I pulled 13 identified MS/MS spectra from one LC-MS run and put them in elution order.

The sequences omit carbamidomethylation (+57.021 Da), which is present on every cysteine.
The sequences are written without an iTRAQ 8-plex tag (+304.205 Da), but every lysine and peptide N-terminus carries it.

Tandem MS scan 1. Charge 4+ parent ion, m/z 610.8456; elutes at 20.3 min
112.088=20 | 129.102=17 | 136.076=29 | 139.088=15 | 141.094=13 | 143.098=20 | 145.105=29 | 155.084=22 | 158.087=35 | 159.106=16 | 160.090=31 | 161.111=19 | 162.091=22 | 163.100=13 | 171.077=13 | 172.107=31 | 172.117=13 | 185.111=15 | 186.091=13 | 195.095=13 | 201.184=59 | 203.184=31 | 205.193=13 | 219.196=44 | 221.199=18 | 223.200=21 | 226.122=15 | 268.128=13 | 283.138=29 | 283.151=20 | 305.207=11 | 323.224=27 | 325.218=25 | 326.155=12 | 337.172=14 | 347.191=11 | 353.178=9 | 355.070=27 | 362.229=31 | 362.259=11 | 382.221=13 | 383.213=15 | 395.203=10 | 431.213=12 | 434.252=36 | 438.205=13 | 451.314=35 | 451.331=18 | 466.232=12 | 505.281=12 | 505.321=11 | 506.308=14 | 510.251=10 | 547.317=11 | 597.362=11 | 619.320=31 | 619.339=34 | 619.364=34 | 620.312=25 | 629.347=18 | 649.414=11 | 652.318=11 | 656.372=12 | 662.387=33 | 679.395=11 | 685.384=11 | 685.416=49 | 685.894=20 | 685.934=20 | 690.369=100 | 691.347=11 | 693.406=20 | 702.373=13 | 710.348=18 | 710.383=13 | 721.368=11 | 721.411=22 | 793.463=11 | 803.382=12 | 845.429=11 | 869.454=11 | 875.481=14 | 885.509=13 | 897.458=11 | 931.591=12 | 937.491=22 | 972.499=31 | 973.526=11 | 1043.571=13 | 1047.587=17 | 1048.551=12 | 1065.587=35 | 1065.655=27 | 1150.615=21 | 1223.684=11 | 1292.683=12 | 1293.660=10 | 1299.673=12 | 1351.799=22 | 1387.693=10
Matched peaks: 451.314 y1 +K, 649.414 y3 +PT, 434.252 b1 +E, 619.339 b3 +AN, 690.369 b4 +A, 972.499 b7 +PGQ, 1351.799 y10-18, 1150.615 b9-18, 112.088 R-17 immonium
Sequences that fit:
- EANAPGQVPGERPLAPTK: probable, 90%

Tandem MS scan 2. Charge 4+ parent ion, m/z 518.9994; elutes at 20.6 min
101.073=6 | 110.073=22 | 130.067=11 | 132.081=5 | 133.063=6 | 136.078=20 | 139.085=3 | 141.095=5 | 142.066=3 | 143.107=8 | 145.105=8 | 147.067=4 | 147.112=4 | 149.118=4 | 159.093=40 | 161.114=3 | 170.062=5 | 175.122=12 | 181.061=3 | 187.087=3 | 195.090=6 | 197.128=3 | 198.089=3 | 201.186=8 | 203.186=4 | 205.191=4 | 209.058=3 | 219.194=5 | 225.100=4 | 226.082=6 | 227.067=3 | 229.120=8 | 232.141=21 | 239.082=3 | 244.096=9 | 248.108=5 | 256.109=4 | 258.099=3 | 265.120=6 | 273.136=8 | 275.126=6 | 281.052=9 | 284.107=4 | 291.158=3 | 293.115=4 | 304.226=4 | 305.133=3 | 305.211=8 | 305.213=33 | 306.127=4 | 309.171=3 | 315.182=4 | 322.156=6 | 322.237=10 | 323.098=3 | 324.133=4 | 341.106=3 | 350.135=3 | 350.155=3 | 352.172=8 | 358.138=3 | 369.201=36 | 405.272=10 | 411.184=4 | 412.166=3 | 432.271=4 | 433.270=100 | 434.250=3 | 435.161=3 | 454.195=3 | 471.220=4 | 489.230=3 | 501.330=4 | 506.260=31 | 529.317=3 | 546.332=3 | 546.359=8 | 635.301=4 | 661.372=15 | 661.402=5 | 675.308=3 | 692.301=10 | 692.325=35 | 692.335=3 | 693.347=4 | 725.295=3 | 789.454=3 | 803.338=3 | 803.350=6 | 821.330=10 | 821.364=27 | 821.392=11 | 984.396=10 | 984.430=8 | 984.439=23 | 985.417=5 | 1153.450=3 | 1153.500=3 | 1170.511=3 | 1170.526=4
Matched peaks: 175.122 y1 +R, 232.141 y2 +G, 369.201 y3 +H, 506.260 y4 +H, 635.301 y5 +E, 692.325 y6 +G, 821.364 y7 +E, 411.184 y7^2, 984.430 y8 +Y, 1170.511 y9 +W, 433.270 b1 +Q, 546.359 b2 +I, 789.454 b4 +DQ, 352.172 y3-17, 489.230 y4-17, 675.308 y6-17, 803.350 y7-18, 1153.500 y9-17, 405.272 a1, 195.090 int(HG), 229.120 int(ID), 244.096 int(DQ), 265.120 int(YE-28), 275.126 int(HH), 293.115 int(YE), 324.133 int(GEH), 350.135 int(YEG), 358.138 int(DQN), 471.220 int(IDQN), 110.073 H immonium, 136.078 Y immonium, 159.093 W immonium, 305.213 cleaved tag
Sequences that fit:
- QIDQNWYEGEHHGR: secure, 99%

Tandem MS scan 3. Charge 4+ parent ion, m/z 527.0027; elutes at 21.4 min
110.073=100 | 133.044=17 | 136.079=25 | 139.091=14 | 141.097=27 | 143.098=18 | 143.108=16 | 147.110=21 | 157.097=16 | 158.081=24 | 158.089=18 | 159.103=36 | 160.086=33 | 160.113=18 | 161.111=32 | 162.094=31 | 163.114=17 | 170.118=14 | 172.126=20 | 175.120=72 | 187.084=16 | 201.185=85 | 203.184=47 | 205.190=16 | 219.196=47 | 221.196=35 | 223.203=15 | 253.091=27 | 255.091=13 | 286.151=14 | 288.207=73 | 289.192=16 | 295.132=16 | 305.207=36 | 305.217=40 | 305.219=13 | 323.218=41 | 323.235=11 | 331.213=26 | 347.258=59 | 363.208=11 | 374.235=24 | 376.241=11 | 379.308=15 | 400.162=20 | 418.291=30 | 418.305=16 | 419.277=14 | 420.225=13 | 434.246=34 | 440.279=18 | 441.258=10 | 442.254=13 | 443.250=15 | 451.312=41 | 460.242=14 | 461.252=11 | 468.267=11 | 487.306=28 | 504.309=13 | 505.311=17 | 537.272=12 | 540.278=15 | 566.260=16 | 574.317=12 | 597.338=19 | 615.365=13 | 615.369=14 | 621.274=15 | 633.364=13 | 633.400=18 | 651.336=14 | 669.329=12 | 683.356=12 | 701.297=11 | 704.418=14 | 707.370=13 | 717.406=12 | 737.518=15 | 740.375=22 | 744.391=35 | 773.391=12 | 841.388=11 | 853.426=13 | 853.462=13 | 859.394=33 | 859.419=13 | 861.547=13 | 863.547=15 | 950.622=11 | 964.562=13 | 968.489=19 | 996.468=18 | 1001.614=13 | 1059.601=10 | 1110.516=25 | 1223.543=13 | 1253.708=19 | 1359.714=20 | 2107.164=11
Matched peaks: 175.120 y1 +R, 331.213 y3 +GV, 744.391 y6 +FHE, 859.394 y7 +D, 996.468 y8 +H, 1110.516 y10 +GG, 621.274 y11^2 +M, 701.297 y12^2 +C, 418.291 b1 +L, 633.400 b3 +SQ, 704.418 b4 +A, 841.388 y7-18, 1223.543 y11-18, 615.369 b3-18, 110.073 H immonium, 133.044 C(cam) immonium, 305.217 cleaved tag
Sequences that fit:
- LSQACMGGHDFHEGVR: secure, 99%

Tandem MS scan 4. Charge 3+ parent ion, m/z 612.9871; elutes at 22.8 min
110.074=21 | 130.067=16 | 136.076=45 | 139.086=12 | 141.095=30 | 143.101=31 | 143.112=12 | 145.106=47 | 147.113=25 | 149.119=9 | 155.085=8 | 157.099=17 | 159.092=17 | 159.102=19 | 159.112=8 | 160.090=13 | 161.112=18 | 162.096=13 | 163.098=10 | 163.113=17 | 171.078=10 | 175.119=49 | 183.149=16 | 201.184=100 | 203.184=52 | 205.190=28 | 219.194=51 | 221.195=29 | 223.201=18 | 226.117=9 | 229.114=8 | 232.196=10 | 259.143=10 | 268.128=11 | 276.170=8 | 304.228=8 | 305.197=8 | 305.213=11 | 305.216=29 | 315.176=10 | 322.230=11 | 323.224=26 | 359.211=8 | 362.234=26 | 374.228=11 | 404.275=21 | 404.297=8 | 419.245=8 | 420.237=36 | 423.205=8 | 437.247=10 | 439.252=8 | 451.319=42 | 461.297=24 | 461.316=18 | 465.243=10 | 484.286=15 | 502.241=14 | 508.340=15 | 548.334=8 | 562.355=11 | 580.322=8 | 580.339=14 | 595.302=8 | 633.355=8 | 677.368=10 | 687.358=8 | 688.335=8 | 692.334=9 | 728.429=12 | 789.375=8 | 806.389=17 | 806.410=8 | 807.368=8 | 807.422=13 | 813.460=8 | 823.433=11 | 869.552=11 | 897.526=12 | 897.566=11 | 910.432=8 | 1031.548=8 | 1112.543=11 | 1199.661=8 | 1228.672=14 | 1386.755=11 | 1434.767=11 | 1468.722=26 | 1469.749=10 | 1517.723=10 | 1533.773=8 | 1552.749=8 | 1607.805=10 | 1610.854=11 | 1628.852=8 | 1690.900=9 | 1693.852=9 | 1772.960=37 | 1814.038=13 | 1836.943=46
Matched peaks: 175.119 y1 +R, 276.170 y2 +T, 423.205 y3 +M(ox), 420.237 b1 +D, 484.286 b3^2 +KD, 1228.672 b5 +NF, 259.143 y2-17, 806.389 y6-64, 1836.943 p, 159.092 W immonium, 305.213 cleaved tag
Sequences that fit:
- DKDNFWM(ox)TR: probable, 90%

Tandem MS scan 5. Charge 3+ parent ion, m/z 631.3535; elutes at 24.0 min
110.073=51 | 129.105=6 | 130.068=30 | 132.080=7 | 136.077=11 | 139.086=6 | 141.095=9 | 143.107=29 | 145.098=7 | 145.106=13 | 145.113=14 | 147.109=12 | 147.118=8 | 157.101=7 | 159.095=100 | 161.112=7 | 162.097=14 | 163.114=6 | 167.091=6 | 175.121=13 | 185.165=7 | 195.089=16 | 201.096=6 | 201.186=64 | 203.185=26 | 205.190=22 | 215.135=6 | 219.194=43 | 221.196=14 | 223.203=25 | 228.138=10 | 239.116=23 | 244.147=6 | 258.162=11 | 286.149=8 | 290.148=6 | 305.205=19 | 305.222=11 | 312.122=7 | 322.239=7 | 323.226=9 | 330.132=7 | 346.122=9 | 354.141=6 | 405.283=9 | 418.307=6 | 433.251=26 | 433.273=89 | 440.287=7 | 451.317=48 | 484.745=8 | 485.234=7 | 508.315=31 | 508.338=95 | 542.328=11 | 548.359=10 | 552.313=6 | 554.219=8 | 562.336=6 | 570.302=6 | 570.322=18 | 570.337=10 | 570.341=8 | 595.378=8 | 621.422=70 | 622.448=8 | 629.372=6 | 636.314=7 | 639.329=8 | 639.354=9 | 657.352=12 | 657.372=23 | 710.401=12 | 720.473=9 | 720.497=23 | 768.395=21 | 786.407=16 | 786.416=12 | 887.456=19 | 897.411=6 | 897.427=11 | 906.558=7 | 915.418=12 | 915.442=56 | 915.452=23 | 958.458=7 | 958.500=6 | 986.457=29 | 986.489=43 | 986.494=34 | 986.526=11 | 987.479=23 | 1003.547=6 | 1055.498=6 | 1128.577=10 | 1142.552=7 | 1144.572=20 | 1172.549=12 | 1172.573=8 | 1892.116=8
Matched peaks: 451.317 y1 +K, 508.338 y2 +G, 621.422 y3 +I, 720.497 y4 +V, 906.558 y5 +W, 433.273 b1 +Q, 570.337 b2 +H, 657.352 b3 +S, 786.407 b4 +E, 915.452 b5 +E, 986.489 b6 +A, 1172.573 b7 +W, 636.314 b8^2 +V, 552.313 b2-18, 639.354 b3-18, 768.395 b4-18, 897.427 b5-18, 484.745 b6-18^2, 485.234 b6-17^2, 405.283 a1, 542.328 a2, 629.372 a3, 887.456 a5, 1144.572 a7, 312.122 int(EEA-18), 330.132 int(EEA), 354.141 int(HSE), 110.073 H immonium, 159.095 W immonium
Sequences that fit:
- QHSEEAWVIGK: secure, 99%

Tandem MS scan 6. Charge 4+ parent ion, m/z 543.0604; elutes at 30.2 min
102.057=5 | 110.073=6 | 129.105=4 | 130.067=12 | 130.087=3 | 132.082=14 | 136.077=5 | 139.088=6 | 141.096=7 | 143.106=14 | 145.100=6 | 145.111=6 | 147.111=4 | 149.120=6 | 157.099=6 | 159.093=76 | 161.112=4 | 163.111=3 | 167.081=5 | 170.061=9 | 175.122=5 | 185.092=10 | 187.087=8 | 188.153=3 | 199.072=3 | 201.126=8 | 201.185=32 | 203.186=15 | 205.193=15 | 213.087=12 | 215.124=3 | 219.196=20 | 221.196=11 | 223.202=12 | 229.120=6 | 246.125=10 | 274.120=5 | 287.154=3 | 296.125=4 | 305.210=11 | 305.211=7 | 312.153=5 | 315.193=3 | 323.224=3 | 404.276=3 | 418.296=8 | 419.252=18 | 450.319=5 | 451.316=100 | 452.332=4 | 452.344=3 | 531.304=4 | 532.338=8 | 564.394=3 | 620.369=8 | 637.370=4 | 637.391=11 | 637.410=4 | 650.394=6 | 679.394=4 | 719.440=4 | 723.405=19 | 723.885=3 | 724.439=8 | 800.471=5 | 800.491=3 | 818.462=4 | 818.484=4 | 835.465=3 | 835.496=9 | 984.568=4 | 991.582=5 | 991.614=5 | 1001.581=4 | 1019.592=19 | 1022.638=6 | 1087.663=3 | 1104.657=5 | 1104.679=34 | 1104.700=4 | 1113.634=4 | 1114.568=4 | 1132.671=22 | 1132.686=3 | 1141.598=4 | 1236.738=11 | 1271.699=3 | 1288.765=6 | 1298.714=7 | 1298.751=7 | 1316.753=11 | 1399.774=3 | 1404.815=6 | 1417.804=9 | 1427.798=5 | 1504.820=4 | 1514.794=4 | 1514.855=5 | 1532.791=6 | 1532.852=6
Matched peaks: 451.316 y1 +K, 637.391 y2 +W, 724.439 y3 +S, 419.252 b1 +N, 532.338 b2 +L, 679.394 b3 +F, 835.496 b4 +R, 1019.592 b6 +PS, 1132.671 b7 +L, 1316.753 b9 +PS, 723.405 b10^2 +E, 1532.852 b11 +S, 620.369 y2-17, 835.465 y4-18, 818.484 b4-17, 1001.581 b6-18, 1298.751 b9-18, 1427.798 b10-18, 1514.794 b11-18, 1104.679 a7, 1288.765 a9, 159.093 W immonium, 305.211 cleaved tag
Sequences that fit:
- NLFRPSLPSESWK: secure, 99%

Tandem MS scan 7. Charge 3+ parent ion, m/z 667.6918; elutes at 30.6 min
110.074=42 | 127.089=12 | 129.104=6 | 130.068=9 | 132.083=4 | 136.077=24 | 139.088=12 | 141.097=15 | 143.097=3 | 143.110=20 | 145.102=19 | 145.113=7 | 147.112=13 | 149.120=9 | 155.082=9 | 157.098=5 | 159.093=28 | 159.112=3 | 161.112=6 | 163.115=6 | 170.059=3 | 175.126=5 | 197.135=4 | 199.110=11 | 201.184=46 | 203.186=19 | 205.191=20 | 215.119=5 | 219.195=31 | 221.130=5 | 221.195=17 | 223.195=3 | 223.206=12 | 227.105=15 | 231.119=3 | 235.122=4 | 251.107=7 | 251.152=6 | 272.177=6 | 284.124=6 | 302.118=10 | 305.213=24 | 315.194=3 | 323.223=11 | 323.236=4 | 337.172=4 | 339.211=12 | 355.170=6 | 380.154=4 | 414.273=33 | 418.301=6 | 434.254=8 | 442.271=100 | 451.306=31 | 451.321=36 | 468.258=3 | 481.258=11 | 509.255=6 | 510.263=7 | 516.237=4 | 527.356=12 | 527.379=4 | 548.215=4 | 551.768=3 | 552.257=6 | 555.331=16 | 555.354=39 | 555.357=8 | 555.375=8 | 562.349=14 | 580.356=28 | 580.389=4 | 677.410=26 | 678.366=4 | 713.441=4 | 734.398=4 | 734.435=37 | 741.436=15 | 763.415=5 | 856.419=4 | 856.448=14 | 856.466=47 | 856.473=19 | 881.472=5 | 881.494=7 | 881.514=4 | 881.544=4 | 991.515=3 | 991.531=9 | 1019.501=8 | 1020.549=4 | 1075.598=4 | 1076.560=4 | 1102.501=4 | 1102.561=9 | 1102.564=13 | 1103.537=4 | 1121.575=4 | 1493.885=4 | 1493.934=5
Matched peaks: 451.321 y1 +K, 580.356 y2 +E, 677.410 y3 +P, 339.211 y3^2, 734.435 y4 +G, 881.494 y5 +F, 442.271 b1 +H, 555.354 b2 +L, 741.436 b3 +W, 856.466 b4 +D, 510.263 b5^2 +Y, 562.349 y2-18, 1102.561 b6-18, 414.273 a1, 527.356 a2, 713.441 a3, 155.082 int(GP), 227.105 int(PE), 284.124 int(GPE), 110.074 H immonium, 136.077 Y immonium, 159.093 W immonium, 305.213 cleaved tag
Sequences that fit:
- HLWDYTFGPEK: secure, 99%

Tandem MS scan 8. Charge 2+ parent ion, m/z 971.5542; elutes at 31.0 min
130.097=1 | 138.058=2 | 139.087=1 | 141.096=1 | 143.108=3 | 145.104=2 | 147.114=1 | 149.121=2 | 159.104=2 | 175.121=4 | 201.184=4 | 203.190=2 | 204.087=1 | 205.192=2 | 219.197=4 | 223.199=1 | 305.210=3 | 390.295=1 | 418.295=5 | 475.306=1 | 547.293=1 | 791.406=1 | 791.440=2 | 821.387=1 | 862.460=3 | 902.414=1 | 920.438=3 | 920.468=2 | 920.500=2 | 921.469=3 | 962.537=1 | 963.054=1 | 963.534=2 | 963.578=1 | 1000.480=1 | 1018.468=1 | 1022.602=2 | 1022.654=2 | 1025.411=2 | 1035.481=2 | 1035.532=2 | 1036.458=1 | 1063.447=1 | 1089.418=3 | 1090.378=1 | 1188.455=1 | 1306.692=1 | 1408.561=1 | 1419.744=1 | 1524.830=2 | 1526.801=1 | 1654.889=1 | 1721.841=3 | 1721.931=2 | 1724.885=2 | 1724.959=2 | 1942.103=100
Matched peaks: 175.121 y1 +R, 547.293 y4 +QMI, 791.440 y6 +ML, 920.468 y7 +E, 1035.481 y8 +D, 1524.830 y10 +GK, 418.295 b1 +I, 1022.654 b4 +GKD, 1654.889 b9, 1018.468 y8-17, 390.295 a1, 962.537 p-18^2, 963.054 p-17^2, 1942.103 p, 305.210 cleaved tag
Sequences that fit:
- IGKDEMLQMIR: probable, 90%

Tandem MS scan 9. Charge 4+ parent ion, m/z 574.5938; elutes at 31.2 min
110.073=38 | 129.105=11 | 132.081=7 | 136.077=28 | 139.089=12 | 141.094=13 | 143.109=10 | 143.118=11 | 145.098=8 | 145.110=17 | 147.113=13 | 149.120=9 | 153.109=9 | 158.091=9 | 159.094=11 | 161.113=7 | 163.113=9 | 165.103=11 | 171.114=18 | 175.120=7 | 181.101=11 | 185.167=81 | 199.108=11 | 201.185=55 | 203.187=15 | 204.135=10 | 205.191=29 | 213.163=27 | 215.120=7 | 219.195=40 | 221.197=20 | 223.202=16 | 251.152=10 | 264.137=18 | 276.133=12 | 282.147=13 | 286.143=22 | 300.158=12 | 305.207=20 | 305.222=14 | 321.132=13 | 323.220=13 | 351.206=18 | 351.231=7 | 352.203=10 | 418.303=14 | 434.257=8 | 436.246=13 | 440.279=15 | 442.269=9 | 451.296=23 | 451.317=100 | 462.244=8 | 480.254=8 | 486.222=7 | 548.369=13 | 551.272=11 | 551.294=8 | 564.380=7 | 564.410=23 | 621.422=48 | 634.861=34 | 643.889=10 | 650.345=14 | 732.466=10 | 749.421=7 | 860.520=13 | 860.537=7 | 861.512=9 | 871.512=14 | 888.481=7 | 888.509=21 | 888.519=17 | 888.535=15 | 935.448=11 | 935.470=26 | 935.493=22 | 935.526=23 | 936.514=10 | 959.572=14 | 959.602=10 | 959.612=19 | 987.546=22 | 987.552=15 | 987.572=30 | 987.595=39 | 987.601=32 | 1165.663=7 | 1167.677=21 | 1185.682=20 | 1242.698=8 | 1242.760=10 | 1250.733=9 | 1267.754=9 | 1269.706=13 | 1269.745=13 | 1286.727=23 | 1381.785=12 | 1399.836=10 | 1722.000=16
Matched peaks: 451.317 y1 +K, 564.410 y2 +I, 621.422 y3 +G, 888.519 b6, 987.595 b7 +V, 1185.682 b9 +PT, 1286.727 b10 +T, 1399.836 b11 +L, 732.466 y4-17, 436.246 b6-17^2, 1167.677 b9-18, 1269.706 b10-17, 634.861 b10-18^2, 1381.785 b11-18, 860.520 a6
Sequences that fit:
- SRPGSVVPTTLFQGIK: secure, 99%

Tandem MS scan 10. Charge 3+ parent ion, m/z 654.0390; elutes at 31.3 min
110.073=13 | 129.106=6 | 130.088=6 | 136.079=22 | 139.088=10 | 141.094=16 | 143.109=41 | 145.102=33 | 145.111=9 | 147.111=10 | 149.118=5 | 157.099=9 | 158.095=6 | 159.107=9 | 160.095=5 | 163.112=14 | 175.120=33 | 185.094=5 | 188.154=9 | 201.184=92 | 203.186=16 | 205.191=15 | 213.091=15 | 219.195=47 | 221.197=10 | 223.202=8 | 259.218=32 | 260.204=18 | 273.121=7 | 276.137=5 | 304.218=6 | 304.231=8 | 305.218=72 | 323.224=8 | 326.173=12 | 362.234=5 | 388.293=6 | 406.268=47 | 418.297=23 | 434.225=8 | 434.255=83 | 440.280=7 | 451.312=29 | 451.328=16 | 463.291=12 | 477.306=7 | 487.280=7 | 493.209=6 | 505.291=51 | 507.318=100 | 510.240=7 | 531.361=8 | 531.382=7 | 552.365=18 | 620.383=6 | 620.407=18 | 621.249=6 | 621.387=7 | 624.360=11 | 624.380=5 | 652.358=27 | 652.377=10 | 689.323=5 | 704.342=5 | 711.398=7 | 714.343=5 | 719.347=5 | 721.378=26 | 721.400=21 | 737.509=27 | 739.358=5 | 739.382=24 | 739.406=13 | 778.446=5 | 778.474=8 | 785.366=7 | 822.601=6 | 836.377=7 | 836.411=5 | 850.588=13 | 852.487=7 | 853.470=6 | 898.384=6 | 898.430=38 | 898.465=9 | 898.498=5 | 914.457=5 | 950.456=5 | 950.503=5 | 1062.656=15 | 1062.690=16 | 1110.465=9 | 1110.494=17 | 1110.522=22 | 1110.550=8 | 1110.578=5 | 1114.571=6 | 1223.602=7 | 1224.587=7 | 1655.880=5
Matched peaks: 175.120 y1 +R, 510.240 y4 +GYD, 785.366 y6 +FQ, 898.430 y7 +I, 1110.522 y9 +PD, 1223.602 y10 +L, 737.509 b1 +K, 850.588 b2 +L, 1062.690 b4 +PD, 158.095 y1-17, 273.121 y2-17, 493.209 y4-17, 822.601 a2, 136.079 Y immonium
Sequences that fit:
- KLPDIFQGYDR: probable, 90%

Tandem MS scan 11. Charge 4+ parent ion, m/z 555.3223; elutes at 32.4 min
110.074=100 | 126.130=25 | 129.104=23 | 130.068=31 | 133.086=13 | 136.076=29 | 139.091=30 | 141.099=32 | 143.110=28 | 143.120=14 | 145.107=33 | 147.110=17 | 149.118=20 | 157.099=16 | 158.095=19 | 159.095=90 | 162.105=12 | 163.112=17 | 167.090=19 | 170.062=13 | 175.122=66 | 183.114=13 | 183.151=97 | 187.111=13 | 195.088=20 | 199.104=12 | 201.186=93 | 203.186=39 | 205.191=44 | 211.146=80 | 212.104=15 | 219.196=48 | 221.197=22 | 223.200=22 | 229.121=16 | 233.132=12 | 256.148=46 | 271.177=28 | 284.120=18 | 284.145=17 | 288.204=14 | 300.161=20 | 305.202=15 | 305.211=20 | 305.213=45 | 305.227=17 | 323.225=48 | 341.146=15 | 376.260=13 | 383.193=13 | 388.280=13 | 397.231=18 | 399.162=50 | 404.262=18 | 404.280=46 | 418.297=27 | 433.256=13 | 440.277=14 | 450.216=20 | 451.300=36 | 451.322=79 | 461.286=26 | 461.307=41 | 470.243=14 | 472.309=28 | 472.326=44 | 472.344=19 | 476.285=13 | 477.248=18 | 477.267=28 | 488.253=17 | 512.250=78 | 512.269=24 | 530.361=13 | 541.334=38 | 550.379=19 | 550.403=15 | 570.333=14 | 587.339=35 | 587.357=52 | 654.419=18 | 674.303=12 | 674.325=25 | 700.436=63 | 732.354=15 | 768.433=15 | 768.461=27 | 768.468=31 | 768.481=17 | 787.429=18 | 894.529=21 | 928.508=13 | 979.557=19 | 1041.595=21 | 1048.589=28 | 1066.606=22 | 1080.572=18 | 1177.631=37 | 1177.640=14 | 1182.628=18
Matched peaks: 451.322 y1 +K, 550.379 y2 +V, 404.280 b1 +V, 541.334 b2 +H, 271.177 b2^2, 654.419 b3 +I, 768.468 b4 +N, 433.256 b5^2 +P, 979.557 b6 +N, 1066.606 b7 +S, 1048.589 b7-18, 305.211 cleaved tag
Sequences that fit:
- VHINPNSLFDVQVK: probable, 90%

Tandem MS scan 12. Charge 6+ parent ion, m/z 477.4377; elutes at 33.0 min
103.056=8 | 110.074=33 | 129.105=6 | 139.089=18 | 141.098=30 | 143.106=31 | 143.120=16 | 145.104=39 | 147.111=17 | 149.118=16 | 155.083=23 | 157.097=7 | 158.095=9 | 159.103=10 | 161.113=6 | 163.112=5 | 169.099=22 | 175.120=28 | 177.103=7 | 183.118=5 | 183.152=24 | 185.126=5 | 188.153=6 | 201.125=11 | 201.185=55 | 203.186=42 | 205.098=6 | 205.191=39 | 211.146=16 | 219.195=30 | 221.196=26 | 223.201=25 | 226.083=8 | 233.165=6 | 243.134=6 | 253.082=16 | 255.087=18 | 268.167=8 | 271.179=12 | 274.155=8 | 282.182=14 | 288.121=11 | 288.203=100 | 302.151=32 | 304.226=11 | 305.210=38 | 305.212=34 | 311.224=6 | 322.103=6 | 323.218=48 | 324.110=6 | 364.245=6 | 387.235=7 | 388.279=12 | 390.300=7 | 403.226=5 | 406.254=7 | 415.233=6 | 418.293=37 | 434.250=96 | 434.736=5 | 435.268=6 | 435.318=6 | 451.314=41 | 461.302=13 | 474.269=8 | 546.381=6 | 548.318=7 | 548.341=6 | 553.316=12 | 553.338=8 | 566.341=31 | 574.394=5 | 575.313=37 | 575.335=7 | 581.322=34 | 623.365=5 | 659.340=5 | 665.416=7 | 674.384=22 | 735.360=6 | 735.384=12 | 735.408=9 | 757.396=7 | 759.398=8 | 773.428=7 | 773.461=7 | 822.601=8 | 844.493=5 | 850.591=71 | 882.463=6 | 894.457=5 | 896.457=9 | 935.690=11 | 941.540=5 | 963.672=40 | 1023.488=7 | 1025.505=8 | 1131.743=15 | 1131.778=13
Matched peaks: 451.314 y1 +K, 566.341 y2 +D, 665.416 y3 +V, 434.250 b1 +E, 581.322 b2 +F, 735.408 b4 +PG, 882.463 b5 +F, 548.341 y2-18, 406.254 a1, 553.338 a2, 305.212 cleaved tag
Sequences that fit:
- EFPGFLENQKDPLAVDK: probable, 90%

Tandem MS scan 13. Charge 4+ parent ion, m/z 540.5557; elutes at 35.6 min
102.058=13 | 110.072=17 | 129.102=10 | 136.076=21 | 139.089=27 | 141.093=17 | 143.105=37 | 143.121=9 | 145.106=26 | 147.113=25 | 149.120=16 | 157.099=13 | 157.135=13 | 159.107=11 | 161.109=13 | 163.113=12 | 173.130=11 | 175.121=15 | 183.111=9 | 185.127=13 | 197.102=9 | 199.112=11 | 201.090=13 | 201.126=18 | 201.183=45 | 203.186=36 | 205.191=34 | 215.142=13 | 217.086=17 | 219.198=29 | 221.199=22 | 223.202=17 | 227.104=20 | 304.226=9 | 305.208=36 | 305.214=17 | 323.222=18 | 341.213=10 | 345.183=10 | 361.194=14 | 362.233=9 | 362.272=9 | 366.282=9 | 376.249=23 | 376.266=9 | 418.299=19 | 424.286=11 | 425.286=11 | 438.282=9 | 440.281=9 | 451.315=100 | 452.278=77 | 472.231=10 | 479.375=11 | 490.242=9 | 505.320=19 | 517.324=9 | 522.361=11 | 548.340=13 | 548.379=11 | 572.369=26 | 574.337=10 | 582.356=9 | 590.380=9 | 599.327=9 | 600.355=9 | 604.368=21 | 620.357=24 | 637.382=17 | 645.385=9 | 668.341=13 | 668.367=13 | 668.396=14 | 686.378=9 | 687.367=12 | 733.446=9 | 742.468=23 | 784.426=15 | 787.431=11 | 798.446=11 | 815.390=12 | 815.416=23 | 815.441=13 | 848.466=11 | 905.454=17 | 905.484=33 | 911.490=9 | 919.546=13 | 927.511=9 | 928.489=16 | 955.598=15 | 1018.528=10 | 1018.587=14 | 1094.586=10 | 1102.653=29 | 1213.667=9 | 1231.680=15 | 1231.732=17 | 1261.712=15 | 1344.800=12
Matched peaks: 451.315 y1 +K, 548.379 y2 +P, 742.468 y4 +PP, 955.598 y6 +GR, 1102.653 y7 +F, 1231.732 y8 +E, 1344.800 y9 +L, 452.278 b1 +F, 686.378 b3 +FS, 815.416 b4 +E, 928.489 b5 +L, 668.367 b3-18, 424.286 a1, 361.194 int(FGR), 490.242 int(EFGR), 305.208 cleaved tag
Sequences that fit:
- FFSELEFGRPPPK: secure, 99%

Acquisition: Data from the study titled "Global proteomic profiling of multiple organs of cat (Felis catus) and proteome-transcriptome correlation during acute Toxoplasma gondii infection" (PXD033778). Sample: Felis catus. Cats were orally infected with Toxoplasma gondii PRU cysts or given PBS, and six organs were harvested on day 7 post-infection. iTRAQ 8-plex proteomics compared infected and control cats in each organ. Tissue lysed in urea/thiourea, trypsin digestion, 8-plex iTRAQ labelling, SCX into 20 fractions, nanoLC on C18, TripleTOF 5600 data-dependent acquisition. Experimental condition: time: 7 days post-infection. Proteolysis was carried out with trypsin. The instrument in this experiment was TripleTOF 5600.